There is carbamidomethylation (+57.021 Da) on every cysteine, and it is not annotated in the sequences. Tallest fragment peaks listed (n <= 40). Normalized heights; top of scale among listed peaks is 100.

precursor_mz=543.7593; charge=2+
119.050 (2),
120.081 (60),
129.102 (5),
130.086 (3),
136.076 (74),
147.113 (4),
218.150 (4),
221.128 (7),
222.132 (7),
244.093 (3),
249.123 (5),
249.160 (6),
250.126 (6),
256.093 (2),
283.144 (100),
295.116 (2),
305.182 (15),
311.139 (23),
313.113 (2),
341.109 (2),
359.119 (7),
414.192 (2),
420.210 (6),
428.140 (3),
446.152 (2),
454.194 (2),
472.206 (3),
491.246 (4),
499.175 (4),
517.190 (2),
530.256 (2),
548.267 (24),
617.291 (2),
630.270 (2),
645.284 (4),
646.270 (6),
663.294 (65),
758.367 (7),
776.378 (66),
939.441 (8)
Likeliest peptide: FYLN(+0.98)GADSAK
How sure: 99%
Modifications: deamidation on N4; Calculated mass: 1085.5029 Da; Explained intensity: 89%; Source protein: Beta-2-glycoprotein 1 (APOH, P02749); Location: 114-123; Neutral mass: 1085.504 Da; Order not fixed by the main ion series: none
Peak annotations:
- 147.113: y1+
- 218.150: y2+
- 305.182: y3+
- 420.210: y4+
- 491.246: y5+
- 548.267: y6+
- 663.294: y7+
- 776.378: y8+
- 939.441: y9+
- 311.139: b2+
- 129.102: y1-H2O+
- 130.086: y1-NH3+
- 530.256: y6-H2O+
- 645.284: y7-H2O+
- 646.270: y7-NH3+
- 758.367: y8-H2O+
- 283.144: a2+
- 244.093: internal N(+0.98)GA
- 359.119: internal N(+0.98)GAD
- 120.081: imm(F)
- 136.076: imm(Y)

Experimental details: The analysed material came from Homo sapiens. The fragmentation method was HCD.